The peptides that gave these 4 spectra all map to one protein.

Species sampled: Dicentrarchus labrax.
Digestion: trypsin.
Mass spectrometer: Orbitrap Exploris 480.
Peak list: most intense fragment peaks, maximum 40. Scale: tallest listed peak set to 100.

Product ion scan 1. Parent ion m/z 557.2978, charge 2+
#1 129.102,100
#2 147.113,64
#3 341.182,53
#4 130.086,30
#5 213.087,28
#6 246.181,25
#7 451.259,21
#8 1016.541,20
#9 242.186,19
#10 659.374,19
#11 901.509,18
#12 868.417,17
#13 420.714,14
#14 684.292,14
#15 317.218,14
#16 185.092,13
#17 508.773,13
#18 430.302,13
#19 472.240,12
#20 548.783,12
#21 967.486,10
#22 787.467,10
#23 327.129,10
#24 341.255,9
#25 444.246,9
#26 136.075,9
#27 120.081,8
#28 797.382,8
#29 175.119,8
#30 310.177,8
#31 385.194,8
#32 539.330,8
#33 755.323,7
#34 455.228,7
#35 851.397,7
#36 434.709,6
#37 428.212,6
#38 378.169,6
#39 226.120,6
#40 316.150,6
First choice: PDNKNDIAVK (0.99)
Fragment matches: 129.102 is y1-H2O, 130.086 is y1-NH3, 147.113 is y1, 185.092 is a2, 213.087 is b2, 246.181 is y2, 317.218 is y3, 327.129 is b3, 430.302 is y4, 434.709 is b8++, 451.259 is y8++, 455.228 is b4, 508.773 is y9++, 548.783 is p-NH3++, 659.374 is y6, 684.292 is b6, 787.467 is y7, 797.382 is b7, 851.397 is b8-NH3, 868.417 is b8, 901.509 is y8, 967.486 is b9, 1016.541 is y9

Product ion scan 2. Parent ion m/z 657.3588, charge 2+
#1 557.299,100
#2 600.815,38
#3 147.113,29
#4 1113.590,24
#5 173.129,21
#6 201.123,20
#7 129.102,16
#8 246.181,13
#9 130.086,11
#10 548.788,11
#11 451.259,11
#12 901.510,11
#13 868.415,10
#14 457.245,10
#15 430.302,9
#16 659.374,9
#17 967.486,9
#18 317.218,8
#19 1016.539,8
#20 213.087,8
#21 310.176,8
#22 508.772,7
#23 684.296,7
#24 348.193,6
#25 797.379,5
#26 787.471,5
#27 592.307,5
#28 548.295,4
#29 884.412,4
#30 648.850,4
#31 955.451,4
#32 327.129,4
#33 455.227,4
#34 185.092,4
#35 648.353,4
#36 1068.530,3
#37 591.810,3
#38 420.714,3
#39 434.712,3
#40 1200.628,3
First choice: ISPDNKNDIAVK (0.99)
Fragment matches: 129.102 is y1-H2O, 130.086 is y1-NH3, 147.113 is y1, 173.129 is a2, 185.092 is internal SP, 201.123 is b2, 213.087 is internal PD, 246.181 is y2, 317.218 is y3, 327.129 is internal PDN, 430.302 is y4, 451.259 is y8++, 455.227 is internal PDNK, 508.772 is y9++, 548.295 is y10-H2O++, 548.788 is y10-NH3++, 557.299 is y10++, 591.810 is y11-H2O++, 592.307 is y11-NH3++, 600.815 is y11++, 648.353 is p-H2O++, 648.850 is p-H2O++ isotope, 659.374 is y6, 684.296 is internal PDNKND, 787.471 is y7, 884.412 is b8, 901.510 is y8, 1016.539 is y9, 1068.530 is b10, 1113.590 is y10, 1200.628 is y11

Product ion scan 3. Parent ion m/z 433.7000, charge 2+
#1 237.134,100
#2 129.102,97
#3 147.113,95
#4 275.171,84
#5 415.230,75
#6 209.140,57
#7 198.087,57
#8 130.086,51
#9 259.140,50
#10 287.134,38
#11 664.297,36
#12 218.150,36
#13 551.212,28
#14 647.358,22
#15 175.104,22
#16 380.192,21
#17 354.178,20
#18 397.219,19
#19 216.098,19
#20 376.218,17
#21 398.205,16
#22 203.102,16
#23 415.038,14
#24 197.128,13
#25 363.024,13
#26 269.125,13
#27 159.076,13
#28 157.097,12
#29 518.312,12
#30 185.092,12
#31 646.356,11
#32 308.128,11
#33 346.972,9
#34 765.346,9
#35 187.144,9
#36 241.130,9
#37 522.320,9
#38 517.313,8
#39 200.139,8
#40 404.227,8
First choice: TTIDQ(deam)C(cam)K (0.98)
Fragment matches: 129.102 is y1-H2O, 130.086 is y1-NH3, 147.113 is y1, 185.092 is b2-H2O, 203.102 is b2, 551.212 is y4, 664.297 is y5, 765.346 is y6

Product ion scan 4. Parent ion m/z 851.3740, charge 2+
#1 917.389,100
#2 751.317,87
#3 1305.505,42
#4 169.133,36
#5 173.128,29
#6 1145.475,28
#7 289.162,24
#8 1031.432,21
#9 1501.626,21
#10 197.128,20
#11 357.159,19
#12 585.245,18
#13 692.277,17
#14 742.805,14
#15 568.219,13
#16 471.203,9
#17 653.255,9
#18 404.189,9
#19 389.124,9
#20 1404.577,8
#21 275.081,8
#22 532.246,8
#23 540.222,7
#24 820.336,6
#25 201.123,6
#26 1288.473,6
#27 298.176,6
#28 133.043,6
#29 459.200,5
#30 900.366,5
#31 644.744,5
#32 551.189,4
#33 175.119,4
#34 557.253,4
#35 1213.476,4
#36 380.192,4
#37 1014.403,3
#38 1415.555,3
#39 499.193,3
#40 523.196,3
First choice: SIPVC(cam)NNPQC(cam)QN(deam)GGR (0.99)
Fragment matches: 133.043 is immonium C(cam), 169.133 is internal PV-CO, 173.128 is a2, 175.119 is y1, 197.128 is internal PV, 201.123 is b2, 275.081 is internal C(cam)N, 289.162 is y3, 298.176 is b3, 357.159 is internal PVC(cam), 389.124 is internal C(cam)NN, 404.189 is y4, 459.200 is y8++, 471.203 is internal PVC(cam)N, 532.246 is y5, 585.245 is internal PVC(cam)NN, 644.744 is y11-NH3++, 653.255 is y11++, 692.277 is y6, 742.805 is y13-NH3++, 751.317 is y13++, 820.336 is y7, 900.366 is y8-NH3, 917.389 is y8, 1014.403 is y9-NH3, 1031.432 is y9, 1145.475 is y10, 1288.473 is y11-NH3, 1305.505 is y11, 1404.577 is y12, 1501.626 is y13

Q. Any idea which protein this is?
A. EGF-like domain-containing protein (LOC127374539, A0A8C4H5Z3).

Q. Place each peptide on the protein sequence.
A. ISPDNKNDIAVK (304-315), PDNKNDIAVK (306-315), TTIDQCK (388-394), SIPVCNNPQCQNGGR (456-470).

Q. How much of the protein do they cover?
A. 34 out of 540 residues (6%).